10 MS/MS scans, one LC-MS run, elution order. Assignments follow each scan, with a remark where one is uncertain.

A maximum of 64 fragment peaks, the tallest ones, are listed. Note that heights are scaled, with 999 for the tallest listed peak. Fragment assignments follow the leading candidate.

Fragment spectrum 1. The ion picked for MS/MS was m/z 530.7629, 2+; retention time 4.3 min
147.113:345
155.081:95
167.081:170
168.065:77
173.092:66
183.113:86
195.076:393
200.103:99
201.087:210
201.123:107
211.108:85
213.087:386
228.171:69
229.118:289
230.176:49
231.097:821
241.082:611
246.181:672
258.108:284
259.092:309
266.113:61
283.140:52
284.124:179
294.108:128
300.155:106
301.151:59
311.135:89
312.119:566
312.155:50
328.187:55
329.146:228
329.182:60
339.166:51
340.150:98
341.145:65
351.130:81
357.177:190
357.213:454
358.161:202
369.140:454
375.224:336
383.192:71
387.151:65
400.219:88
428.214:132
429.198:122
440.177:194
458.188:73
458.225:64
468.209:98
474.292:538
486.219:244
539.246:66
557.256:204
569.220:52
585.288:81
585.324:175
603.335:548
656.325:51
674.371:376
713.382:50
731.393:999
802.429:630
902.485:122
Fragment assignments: none made
Candidate: unidentified

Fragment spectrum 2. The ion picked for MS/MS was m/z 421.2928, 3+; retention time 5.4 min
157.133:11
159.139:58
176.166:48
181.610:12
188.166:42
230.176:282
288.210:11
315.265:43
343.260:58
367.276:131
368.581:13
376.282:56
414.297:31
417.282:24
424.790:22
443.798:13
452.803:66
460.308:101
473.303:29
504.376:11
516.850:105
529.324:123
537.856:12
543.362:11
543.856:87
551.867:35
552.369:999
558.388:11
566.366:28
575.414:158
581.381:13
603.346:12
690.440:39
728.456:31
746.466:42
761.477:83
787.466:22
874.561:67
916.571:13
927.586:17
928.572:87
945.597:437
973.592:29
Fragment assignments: none made
Candidate: no peptide assigned

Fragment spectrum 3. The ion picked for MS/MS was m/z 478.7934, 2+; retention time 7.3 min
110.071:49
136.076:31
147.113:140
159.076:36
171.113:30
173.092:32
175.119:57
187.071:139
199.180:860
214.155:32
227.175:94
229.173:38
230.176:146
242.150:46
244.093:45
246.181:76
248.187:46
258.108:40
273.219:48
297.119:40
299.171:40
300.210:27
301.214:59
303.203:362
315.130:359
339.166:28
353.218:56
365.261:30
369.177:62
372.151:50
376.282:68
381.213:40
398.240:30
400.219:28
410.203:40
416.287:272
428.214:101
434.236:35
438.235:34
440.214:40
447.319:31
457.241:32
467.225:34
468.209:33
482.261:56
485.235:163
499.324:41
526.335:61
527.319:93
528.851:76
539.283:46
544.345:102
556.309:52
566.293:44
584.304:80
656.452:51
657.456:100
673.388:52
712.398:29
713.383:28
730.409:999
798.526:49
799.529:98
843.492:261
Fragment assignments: none made
Candidate: no reliable match

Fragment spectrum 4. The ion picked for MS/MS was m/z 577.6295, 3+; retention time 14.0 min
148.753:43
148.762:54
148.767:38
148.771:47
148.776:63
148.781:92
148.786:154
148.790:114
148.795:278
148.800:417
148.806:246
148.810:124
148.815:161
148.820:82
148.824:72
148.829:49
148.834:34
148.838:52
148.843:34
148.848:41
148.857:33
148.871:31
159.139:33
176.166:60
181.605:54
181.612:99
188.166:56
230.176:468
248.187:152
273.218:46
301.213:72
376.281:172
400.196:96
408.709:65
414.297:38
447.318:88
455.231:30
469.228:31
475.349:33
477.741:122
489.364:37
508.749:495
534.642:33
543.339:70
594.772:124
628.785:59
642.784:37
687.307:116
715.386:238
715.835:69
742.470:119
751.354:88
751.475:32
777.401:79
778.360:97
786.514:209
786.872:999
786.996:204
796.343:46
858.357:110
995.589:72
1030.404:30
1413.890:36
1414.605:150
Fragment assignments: none made
Candidate: no confident match

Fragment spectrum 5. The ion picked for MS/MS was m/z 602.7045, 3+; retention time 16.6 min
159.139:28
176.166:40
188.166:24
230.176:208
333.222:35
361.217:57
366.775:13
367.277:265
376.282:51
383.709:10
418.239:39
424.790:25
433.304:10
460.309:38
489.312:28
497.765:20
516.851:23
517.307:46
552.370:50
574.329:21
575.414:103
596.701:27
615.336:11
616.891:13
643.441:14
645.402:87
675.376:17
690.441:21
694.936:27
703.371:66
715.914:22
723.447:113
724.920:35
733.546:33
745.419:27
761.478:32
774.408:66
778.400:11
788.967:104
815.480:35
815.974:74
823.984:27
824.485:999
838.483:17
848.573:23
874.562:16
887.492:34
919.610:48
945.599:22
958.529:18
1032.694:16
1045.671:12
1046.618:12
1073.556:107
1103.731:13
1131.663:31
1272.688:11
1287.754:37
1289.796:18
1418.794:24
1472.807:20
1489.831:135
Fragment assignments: none made
Candidate: none found

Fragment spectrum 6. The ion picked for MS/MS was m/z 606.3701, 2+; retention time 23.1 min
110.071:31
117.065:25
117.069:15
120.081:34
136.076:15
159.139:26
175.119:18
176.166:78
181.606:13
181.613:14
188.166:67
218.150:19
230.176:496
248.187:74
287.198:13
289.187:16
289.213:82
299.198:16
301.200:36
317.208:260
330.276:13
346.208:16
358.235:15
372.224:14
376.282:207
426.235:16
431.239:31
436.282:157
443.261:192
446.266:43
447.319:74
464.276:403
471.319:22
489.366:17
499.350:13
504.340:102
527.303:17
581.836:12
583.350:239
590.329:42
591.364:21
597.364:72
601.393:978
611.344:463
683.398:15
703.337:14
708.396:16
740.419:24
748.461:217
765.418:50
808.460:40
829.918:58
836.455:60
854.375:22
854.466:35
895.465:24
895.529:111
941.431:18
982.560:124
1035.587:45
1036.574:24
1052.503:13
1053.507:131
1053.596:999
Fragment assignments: 376.282 is y1 +K(tmt); 447.319 is y2 +A; 504.340 is y3 +G; 601.393 is y4 +P; 301.200 is y4(2+); 748.461 is y5 +F; 464.276 is b2 +(tmt)-YA; 611.344 is b3 +F; 708.396 is b4 +P; 765.418 is b5 +G; 836.455 is b6 +A; 446.266 is b2-H2O; 436.282 is a2; 583.350 is a3; 808.460 is a6; 597.364 is prec-H2O(2+); 120.081 is imm F; 136.076 is imm Y
Candidate: (tmt)-YAFPGAK(tmt), very low / (tmt)-YFAPGAK(tmt), very low

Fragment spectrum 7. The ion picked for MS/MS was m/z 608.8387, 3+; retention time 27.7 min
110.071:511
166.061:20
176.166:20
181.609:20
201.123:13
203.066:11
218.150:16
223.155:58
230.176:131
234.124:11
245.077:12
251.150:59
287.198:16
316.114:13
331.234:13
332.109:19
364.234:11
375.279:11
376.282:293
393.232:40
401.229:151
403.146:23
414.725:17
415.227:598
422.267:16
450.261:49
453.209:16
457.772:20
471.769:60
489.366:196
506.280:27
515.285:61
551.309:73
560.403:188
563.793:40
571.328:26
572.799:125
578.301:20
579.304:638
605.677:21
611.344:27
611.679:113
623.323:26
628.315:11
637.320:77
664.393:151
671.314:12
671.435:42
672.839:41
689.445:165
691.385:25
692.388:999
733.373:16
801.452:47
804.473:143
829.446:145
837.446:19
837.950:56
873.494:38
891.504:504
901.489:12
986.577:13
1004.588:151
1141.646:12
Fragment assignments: none made
Candidate: no peptide assigned

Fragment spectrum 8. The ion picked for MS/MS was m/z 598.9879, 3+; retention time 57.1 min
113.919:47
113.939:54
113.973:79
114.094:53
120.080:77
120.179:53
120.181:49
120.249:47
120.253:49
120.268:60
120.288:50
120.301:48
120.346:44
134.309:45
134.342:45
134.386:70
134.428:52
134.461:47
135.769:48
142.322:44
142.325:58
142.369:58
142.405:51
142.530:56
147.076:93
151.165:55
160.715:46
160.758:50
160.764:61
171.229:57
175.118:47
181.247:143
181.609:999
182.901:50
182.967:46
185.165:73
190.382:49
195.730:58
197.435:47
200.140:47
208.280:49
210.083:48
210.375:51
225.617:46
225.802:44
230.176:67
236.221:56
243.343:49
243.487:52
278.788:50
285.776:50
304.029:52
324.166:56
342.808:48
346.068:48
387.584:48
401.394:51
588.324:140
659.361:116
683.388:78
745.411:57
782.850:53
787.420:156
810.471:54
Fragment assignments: none made
Candidate: not identified

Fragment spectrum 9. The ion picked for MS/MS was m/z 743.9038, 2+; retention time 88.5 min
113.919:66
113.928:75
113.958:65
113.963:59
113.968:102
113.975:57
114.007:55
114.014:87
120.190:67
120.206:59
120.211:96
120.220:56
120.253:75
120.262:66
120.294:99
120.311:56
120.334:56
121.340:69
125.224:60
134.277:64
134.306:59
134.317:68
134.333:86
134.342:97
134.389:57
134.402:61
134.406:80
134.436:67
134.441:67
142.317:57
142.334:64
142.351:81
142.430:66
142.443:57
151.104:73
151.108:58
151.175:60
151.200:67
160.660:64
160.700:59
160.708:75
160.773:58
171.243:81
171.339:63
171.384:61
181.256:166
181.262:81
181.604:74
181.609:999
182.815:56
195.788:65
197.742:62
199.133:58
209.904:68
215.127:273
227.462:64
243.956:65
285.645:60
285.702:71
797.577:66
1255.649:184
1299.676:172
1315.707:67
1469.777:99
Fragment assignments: none made
Candidate: not identified

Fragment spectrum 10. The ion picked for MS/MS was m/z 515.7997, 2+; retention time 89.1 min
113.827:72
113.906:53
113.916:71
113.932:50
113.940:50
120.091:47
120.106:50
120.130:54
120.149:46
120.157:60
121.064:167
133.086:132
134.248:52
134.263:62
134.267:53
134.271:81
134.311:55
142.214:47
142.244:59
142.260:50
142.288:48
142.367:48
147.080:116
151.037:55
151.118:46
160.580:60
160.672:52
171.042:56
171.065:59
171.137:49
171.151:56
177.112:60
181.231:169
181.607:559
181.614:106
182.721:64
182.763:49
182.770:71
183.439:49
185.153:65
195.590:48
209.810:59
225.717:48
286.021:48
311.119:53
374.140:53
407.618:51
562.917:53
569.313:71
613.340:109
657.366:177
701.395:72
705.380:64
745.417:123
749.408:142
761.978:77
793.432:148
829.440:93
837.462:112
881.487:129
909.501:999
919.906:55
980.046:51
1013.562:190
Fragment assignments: none made
Candidate: no reliable match

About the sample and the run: The specimen is from Escherichia coli. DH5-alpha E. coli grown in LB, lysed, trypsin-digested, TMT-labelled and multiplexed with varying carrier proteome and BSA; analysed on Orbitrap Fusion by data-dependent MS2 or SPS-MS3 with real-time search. Sample details: strain: DH5-alpha; material: cell lysate digest; medium: LB broth. Digestion of the proteins employed trypsin. Mass spectrometer: Orbitrap Fusion. Fragmentation method: HCD.